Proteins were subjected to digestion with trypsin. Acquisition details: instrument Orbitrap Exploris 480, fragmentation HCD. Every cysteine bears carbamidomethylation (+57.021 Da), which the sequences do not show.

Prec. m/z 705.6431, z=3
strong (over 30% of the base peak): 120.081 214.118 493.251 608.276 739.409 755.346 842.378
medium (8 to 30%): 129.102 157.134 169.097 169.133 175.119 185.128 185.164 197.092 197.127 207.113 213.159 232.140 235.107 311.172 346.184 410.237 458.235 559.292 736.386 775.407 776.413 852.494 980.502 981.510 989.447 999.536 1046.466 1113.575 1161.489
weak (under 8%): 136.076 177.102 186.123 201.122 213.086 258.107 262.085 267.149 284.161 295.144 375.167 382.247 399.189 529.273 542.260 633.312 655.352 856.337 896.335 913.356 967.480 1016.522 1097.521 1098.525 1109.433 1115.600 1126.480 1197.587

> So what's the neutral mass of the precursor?
(m/z − 1.00728) × 3 = 2113.907 Da.

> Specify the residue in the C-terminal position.
Arginine, written R.

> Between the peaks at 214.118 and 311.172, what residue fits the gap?
A gap of 97.054 fits proline (P), residue mass 97.053.

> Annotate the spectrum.
175.119 → y1
232.140 → y2
346.184 → y3
493.251 → y4
608.276 → y5
755.346 → y6
842.378 → y7
989.447 → y8
1046.466 → y9
1161.489 → y10
214.118 → b2
311.172 → b3
410.237 → b4
1126.480 → b11
197.092 → b2-17
1109.433 → b11-17
186.123 → a2
382.247 → a4
169.133 → PV-28 internal
197.127 → PV internal
207.113 → FS-28 internal
235.107 → FS internal
284.161 → PVS internal
399.189 → PVSD internal
120.081 → immonium F

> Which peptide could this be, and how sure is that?
VNPVSDNNNDGFSFDFNGR - high, 99%
Likely co-fragmented peptide: ALINM[+15.9949]LPLAPGER [z=2] - b2 185.128, y4 458.235, y5 529.273, b5 559.292, y7 739.409, y8 852.494, y10 1113.575